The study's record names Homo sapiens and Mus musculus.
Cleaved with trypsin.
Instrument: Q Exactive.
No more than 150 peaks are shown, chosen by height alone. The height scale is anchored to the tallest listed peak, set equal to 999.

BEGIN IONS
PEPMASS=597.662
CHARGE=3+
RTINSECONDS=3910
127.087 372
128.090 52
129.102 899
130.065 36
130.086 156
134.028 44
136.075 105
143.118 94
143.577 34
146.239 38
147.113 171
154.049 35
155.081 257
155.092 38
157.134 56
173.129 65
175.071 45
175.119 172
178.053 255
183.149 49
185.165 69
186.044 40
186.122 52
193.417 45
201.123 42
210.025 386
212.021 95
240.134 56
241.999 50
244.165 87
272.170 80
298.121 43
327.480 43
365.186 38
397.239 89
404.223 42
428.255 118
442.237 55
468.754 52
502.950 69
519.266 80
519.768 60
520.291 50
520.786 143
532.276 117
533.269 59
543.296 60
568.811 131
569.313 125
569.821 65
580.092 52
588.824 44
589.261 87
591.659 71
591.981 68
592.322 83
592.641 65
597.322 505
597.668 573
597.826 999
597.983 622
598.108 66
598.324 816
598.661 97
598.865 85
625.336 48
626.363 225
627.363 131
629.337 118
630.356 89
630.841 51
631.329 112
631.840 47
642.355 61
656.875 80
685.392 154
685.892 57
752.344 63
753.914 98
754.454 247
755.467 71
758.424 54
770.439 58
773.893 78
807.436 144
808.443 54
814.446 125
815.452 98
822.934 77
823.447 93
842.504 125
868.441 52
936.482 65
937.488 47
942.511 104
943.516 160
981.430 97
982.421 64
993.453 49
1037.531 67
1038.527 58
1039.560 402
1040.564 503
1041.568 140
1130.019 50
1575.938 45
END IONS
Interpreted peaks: 129.102 is y1-H2O, 130.086 is y1-NH3, 143.118 is a2, 147.113 is y1, 404.223 is y7++, 428.255 is b8++, 442.237 is b4, 519.266 is y9++, 519.768 is y9++ 13C, 532.276 is y5, 591.659 is p-H2O+++, 591.981 is p-NH3+++, 626.363 is b6, 627.363 is b6 13C, 630.356 is b11++, 630.841 is y11-H2O++, 642.355 is y6-H2O, 656.875 is b12-H2O++, 754.454 is b7, 758.424 is b14++, 807.436 is y7, 808.443 is y7 13C, 822.934 is b15++, 936.482 is y8, 937.488 is y8 13C, 1037.531 is y9, 1038.527 is y9 13C
Best hit: AVRDALKTEFKANAEK (almost certain)
Molecular formula: C78H131N23O25
Monoisotopic mass: 1789.9686 Da
Cleavages seen: 8 of 15
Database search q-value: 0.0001
Order not shown by the fragments: A1-D4, A5-L6, F10-K11, A12-A14